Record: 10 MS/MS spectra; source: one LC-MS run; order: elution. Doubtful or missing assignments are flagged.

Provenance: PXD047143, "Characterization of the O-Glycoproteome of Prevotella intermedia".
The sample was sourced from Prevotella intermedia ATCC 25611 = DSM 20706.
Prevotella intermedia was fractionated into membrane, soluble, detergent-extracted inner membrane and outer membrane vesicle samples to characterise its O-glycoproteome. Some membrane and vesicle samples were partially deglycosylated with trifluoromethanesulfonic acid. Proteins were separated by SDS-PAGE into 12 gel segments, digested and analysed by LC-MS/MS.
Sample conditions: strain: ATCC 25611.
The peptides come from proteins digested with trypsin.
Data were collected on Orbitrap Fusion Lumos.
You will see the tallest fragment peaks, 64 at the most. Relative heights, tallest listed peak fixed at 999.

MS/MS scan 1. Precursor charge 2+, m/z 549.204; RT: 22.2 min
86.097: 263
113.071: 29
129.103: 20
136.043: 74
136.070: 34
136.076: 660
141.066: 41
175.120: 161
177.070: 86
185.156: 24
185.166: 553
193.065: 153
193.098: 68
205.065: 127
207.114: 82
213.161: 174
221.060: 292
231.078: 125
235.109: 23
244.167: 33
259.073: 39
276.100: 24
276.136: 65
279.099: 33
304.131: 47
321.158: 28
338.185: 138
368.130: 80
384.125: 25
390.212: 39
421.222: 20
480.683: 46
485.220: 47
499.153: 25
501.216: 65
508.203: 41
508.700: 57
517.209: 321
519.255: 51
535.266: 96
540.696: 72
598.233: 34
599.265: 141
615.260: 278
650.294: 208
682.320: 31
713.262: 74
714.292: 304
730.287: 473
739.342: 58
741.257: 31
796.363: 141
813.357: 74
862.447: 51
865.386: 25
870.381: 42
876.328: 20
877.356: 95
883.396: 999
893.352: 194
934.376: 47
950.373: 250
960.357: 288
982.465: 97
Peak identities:
y1+: 175.120
y2+: 338.185
y3+: 501.216
y4+: 615.260
y5+: 730.287
y6+: 893.352
y7+: 950.373
b2+: 205.065
b3+: 368.130
y2-NH3+: 321.158
y4-NH3+: 598.233
y5-NH3+: 713.262
y6-NH3+: 876.328
b2-CH4SO+: 141.066
b3-CH4SO+: 304.131
a2+: 177.070
p-CH4SO++: 517.209
p-NH3++: 540.696
Imm-Y: 136.076
Candidate sequences:
* M[Oxidation]GYDNM[Dioxidation]YR [0.90]
Share of listed intensity explained: 38% | Residues the ladder does not order: none

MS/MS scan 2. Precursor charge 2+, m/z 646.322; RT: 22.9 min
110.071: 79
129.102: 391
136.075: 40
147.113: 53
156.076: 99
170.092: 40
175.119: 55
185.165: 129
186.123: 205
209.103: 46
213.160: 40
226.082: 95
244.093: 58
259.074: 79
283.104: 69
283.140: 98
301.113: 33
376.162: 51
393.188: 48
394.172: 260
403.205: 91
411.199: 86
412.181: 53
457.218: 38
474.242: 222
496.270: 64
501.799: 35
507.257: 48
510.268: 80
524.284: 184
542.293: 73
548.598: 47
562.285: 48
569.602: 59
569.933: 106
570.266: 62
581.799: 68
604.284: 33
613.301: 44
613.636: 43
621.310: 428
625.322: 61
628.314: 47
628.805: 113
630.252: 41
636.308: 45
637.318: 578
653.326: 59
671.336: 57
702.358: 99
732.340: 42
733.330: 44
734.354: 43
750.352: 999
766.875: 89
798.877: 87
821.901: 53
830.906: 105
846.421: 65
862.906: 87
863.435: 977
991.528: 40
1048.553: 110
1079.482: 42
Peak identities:
y1+: 175.119
y3+: 403.205
y4+: 474.242
y5+: 621.310
y6+: 750.352
y7+: 863.435
y8+: 991.528
y8++: 496.270
y9+: 1048.553
y10++: 581.799
b2+: 244.093
b3+: 301.113
b5+: 542.293
b6+: 671.336
y4-NH3+: 457.218
y5-NH3+: 604.284
y6-H2O+: 732.340
y6-NH3+: 733.330
b2-H2O+: 226.082
b3-H2O+: 283.104
b4-H2O+: 411.199
b4-NH3+: 412.181
b5-H2O+: 524.284
b6-H2O+: 653.326
p-H2O++: 637.318
internal GK: 186.123
Candidate sequences:
* ENGKIEFANNR [0.99]
Share of listed intensity explained: 61% | Residues the ladder does not order: none

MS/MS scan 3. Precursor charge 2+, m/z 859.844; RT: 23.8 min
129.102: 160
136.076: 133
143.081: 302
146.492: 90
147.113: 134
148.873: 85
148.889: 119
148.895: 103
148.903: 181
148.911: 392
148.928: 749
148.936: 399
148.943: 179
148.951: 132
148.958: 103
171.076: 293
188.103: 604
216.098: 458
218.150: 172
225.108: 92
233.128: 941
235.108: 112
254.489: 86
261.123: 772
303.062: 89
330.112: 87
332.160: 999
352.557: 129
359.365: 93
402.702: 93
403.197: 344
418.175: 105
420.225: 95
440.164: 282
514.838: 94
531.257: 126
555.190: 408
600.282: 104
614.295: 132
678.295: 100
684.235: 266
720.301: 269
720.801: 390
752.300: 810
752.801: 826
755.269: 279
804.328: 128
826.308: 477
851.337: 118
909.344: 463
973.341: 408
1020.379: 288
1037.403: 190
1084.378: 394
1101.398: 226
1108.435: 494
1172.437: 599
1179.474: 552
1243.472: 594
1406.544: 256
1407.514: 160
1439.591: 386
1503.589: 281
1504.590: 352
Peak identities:
y1+: 147.113
y2+: 218.150
y3+: 440.164
y4+: 555.190
y5+: 684.235
y6+: 755.269
y7+: 826.308
y8+: 973.341
y9+: 1101.398
y10+: 1172.437
y11+: 1243.472
y12+: 1406.544
y13+: 1503.589
y13++: 752.300
b2+: 216.098
y1-H2O+: 129.102
y8-CH4SO+: 909.344
y9-CH4SO+: 1037.403
y9-NH3+: 1084.378
y10-CH4SO+: 1108.435
y11-CH4SO+: 1179.474
y13-CH4SO+: 1439.591
y13-CH4SO++: 720.301
b6-H2O+: 600.282
a2+: 188.103
p-NH3++: 851.337
internal PYA: 332.160
internal PYAA: 403.197
internal AAQM[Oxidation]: 418.175
internal PYAAQ: 531.257
internal PYAAQM[Oxidation]: 678.295
Imm-Y: 136.076
y13-CH4SO++ isotope: 720.801
y13++ isotope: 752.801
y13+ isotope: 1504.590
Candidate sequences:
* NTPYAAQM[Oxidation]AAEDC[Cysteinyl]AK [0.90]
Share of listed intensity explained: 66% | Taxon: Prevotella intermedia | Residues the ladder does not order: N1-T2

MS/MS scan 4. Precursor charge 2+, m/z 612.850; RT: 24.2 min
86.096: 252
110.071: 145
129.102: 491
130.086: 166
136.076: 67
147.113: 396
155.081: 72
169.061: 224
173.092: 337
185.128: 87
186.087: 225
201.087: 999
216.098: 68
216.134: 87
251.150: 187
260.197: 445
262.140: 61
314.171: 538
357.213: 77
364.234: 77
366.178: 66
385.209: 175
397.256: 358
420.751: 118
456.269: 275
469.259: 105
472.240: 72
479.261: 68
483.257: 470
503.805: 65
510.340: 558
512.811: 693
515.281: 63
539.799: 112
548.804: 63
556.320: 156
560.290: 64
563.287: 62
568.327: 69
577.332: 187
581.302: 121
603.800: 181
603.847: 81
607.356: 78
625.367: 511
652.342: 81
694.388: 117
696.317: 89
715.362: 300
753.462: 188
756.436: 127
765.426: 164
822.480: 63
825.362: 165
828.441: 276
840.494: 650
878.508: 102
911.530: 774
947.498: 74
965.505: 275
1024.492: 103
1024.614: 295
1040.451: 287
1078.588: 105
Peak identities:
y1+: 147.113
y2+: 260.197
y3+: 397.256
y4+: 510.340
y5+: 625.367
y6+: 753.462
y7+: 840.494
y7++: 420.751
y8+: 911.530
y8++: 456.269
y9+: 1024.614
y9++: 512.811
y10++: 577.332
b2+: 201.087
b3+: 314.171
b4+: 385.209
b5+: 472.240
b7+: 715.362
b8+: 828.441
b9+: 965.505
b9++: 483.257
b10+: 1078.588
b10++: 539.799
y1-H2O+: 129.102
y1-NH3+: 130.086
y7-H2O+: 822.480
y9-H2O++: 503.805
y10-H2O++: 568.327
b9-H2O+: 947.498
a2+: 173.092
a4+: 357.213
p-H2O++: 603.847
internal LA: 185.128
internal SK: 216.134
internal IH: 251.150
internal IHI: 364.234
internal N[Deamidated]IH: 366.178
internal N[Deamidated]IHI: 479.261
Imm-L/I: 86.096
Imm-H: 110.071
Candidate sequences:
* AELASKN[Deamidated]IHIK [0.99]
Share of listed intensity explained: 80% | Residues the ladder does not order: none

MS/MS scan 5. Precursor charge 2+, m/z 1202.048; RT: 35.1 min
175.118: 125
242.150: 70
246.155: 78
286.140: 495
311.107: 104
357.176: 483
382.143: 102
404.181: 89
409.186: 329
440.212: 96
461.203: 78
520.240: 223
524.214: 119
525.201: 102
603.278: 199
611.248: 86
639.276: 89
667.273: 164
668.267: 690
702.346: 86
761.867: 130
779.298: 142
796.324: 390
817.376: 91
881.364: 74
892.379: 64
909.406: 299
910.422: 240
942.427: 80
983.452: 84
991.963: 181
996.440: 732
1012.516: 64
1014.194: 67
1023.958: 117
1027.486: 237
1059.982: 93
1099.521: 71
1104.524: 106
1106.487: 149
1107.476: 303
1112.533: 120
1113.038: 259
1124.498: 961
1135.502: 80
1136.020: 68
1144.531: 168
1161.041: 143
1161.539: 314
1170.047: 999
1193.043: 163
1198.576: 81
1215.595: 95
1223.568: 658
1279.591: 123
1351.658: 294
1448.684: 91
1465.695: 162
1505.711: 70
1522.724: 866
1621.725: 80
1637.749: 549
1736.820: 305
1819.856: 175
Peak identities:
y1+: 175.118
y2+: 246.155
y3+: 409.186
y4+: 524.214
y5+: 611.248
y6+: 668.267
y7+: 796.324
y8+: 909.406
y9+: 996.440
y10+: 1124.498
y11+: 1223.568
y12+: 1351.658
y13+: 1465.695
y14+: 1522.724
y14++: 761.867
y15+: 1637.749
y16+: 1736.820
y17++: 942.427
y18++: 1023.958
y21++: 1144.531
b3+: 286.140
b4+: 357.176
b5+: 520.240
b6+: 667.273
b8+: 881.364
b12+: 1279.591
y7-NH3+: 779.298
y8-NH3+: 892.379
y10-H2O+: 1106.487
y10-NH3+: 1107.476
y11-H2O++: 603.278
y13-NH3+: 1448.684
y14-NH3+: 1505.711
y17-CH4SO+: 1819.856
y18-CH4SO++: 991.963
y21-CH4SO++: 1112.533
y21-NH3++: 1136.020
b7-CH4SO+: 702.346
b8-CH4SO+: 817.376
b12-CH4SO+: 1215.595
a6+: 639.276
p-CH4SO++: 1170.047
p-H2O++: 1193.043
internal LQ: 242.150
internal YM[Oxidation]: 311.107
internal AYM[Oxidation]: 382.143
internal YM[Oxidation]VD: 525.201
y21-CH4SO++ isotope: 1113.038
Candidate sequences:
* DGLAYM[Oxidation]VDGNKVQSLQGSDM[Dioxidation]AR [0.90]
Share of listed intensity explained: 87% | Residues the ladder does not order: G2-L3

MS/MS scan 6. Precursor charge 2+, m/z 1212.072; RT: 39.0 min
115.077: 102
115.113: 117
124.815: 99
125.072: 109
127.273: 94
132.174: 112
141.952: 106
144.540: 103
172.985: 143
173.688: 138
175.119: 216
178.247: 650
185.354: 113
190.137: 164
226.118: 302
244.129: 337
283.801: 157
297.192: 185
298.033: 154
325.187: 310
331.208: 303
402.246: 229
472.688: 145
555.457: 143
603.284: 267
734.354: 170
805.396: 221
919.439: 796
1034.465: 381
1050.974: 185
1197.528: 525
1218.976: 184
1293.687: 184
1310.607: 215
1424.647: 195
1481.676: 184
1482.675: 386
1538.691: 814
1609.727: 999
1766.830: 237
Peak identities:
y1+: 175.119
y3+: 331.208
y4+: 402.246
y6+: 734.354
y7+: 805.396
y8+: 919.439
y9+: 1034.465
y10+: 1197.528
y11+: 1310.607
y12+: 1424.647
y13+: 1481.676
y14+: 1538.691
y15+: 1609.727
b3+: 244.129
y5-NH3+: 603.284
b2-H2O+: 125.072
b3-H2O+: 226.118
b4-H2O+: 325.187
Candidate sequences:
* AATVNSNGVAGGNLYDNANW[Dioxidation]AGVR [0.90]
Share of listed intensity explained: 63% | Residues the ladder does not order: A1-T3, V4-V9, N19-W20, G22-V23

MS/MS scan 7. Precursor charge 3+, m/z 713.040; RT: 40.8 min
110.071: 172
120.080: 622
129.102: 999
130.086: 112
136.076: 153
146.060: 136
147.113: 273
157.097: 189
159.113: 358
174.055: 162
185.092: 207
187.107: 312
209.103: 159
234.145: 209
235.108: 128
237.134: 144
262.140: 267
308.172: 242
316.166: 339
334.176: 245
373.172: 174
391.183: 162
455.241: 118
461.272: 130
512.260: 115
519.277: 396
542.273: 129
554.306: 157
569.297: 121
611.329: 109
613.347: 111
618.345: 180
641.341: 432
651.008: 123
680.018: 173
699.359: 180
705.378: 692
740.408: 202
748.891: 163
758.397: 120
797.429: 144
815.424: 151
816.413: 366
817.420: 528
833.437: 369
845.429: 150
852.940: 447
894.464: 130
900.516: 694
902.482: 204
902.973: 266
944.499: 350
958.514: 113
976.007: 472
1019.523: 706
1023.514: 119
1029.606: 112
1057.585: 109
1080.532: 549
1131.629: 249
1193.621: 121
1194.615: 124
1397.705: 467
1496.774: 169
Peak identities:
y1+: 147.113
y2+: 262.140
y3+: 391.183
y4+: 519.277
y5+: 618.345
y6+: 705.378
y7+: 833.437
y8+: 1023.514
y8++: 512.260
y9+: 1080.532
y10+: 1193.621
y12+: 1397.705
y12++: 699.359
y13+: 1496.774
y13++: 748.891
y14++: 817.420
y15++: 852.940
y16++: 902.482
y17++: 976.007
y17+++: 651.008
y18++: 1019.523
y18+++: 680.018
b2+: 187.107
b3+: 334.176
b6+: 641.341
b7+: 740.408
b8+: 797.429
b9+: 944.499
b10+: 1057.585
y1-H2O+: 129.102
y1-NH3+: 130.086
y3-H2O+: 373.172
y7-H2O+: 815.424
y7-NH3+: 816.413
b3-H2O+: 316.166
a2+: 159.113
a6+: 613.347
internal VG: 157.097
internal AH: 209.103
internal SF: 235.108
internal HV: 237.134
internal VAH: 308.172
internal FVAH: 455.241
Imm-H: 110.071
Imm-F: 120.080
y10+ isotope: 1194.615
Candidate sequences:
* VSFVAHVGFLGW[Trp->Kynurenin]QSVKEDK [0.90]
Share of listed intensity explained: 80% | Residues the ladder does not order: none

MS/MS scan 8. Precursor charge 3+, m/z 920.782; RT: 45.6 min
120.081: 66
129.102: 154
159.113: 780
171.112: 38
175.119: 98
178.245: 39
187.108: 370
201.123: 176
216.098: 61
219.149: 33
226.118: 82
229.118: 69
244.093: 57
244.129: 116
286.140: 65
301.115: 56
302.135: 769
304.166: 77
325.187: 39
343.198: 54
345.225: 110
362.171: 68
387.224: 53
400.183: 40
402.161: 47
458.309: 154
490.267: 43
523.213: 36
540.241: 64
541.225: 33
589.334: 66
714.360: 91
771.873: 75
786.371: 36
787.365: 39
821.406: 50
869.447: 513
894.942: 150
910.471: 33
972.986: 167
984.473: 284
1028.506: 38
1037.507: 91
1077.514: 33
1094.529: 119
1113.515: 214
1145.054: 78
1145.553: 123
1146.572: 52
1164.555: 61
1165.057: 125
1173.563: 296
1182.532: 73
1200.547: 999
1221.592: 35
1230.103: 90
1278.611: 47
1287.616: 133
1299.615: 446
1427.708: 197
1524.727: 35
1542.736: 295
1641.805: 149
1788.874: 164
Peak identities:
y1+: 175.119
y3+: 345.225
y4+: 458.309
y9+: 869.447
y10+: 984.473
y11+: 1113.515
y12+: 1200.547
y13+: 1299.615
y14+: 1427.708
y14++: 714.360
y15+: 1542.736
y15++: 771.873
y16+: 1641.805
y16++: 821.406
y17+: 1788.874
y17++: 894.942
y19++: 972.986
y20++: 1037.507
y21++: 1094.529
y22++: 1145.054
y23++: 1173.563
y24++: 1230.103
y25++: 1287.616
b2+: 187.108
b3+: 302.135
y12-H2O+: 1182.532
y15-H2O+: 1524.727
y20-H2O++: 1028.506
y23-H2O++: 1164.555
y23-NH3++: 1165.057
y24-NH3++: 1221.592
y25-H2O++: 1278.611
a2+: 159.113
internal LG: 171.112
internal DL-CO: 201.123
internal TN: 216.098
internal DL: 229.118
internal NE: 244.093
internal DK: 244.129
internal DLG: 286.140
internal NEG: 301.115
internal GVF: 304.166
internal VDK: 343.198
internal FVD: 362.171
internal NEGV: 400.183
internal GTNE: 402.161
internal FVDK: 490.267
Imm-F: 120.081
y22++ isotope: 1145.553
Candidate sequences:
* SVDLGTNEGVFVDKVSEDGN[Ammonia-loss]GAEIGLR [0.70]
* something unlisted [0.30]

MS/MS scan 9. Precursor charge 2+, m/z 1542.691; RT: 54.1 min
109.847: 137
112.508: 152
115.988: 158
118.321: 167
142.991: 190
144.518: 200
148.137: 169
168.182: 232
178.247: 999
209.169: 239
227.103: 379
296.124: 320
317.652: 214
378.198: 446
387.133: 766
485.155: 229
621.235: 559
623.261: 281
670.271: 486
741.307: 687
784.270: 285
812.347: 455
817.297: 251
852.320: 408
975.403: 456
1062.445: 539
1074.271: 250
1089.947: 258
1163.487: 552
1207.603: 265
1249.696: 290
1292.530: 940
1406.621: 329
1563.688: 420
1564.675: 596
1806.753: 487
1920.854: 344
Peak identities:
y4+: 378.198
y6+: 670.271
y7+: 741.307
y8+: 812.347
y9+: 975.403
y10+: 1062.445
y11+: 1163.487
y12+: 1292.530
y15+: 1563.688
y17+: 1806.753
b8+: 852.320
internal PE: 227.103
internal PEC[Carbamidomethyl]: 387.133
internal PEC[Carbamidomethyl]YA: 621.235
Candidate sequences:
* GSSPEC[Carbamidomethyl]YAISLLNEGTIETSYAAM[Dioxidation]EGSSK [0.40]
* something unlisted [0.60]

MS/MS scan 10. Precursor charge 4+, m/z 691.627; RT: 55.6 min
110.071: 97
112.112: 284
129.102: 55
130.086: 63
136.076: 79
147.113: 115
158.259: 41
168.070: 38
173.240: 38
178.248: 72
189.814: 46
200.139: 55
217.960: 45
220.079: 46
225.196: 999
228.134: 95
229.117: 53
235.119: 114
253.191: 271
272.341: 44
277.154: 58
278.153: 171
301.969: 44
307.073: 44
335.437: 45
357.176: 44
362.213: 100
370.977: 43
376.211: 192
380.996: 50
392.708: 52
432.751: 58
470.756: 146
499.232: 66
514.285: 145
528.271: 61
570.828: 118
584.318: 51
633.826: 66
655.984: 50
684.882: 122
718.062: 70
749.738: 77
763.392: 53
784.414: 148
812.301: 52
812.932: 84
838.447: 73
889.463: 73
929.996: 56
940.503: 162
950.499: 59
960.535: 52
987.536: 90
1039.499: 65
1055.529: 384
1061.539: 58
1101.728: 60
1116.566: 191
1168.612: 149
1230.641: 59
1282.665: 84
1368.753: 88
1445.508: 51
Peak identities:
y1+: 147.113
y2+: 278.153
y7+: 784.414
y7++: 392.708
y9+: 940.503
y9++: 470.756
y10+: 1055.529
y10++: 528.271
y11+: 1168.612
y12+: 1282.665
y17++: 950.499
y20+++: 749.738
b2+: 253.191
b6++: 376.211
b7++: 432.751
b8++: 514.285
b9++: 570.828
b11+: 1368.753
b11++: 684.882
y1-H2O+: 129.102
y1-NH3+: 130.086
a1+: 112.112
a2+: 225.196
internal LN-CO: 200.139
internal LN: 228.134
internal VE: 229.117
internal PH: 235.119
internal IY: 277.154
internal ELN: 357.176
internal YTPH: 499.232
Imm-H: 110.071
Imm-Y: 136.076
Candidate sequences:
* [Delta:H(2)C(2)]-LIYTPHIYLVELNIDGVNHAAIMK [0.70]
* something unlisted [0.30]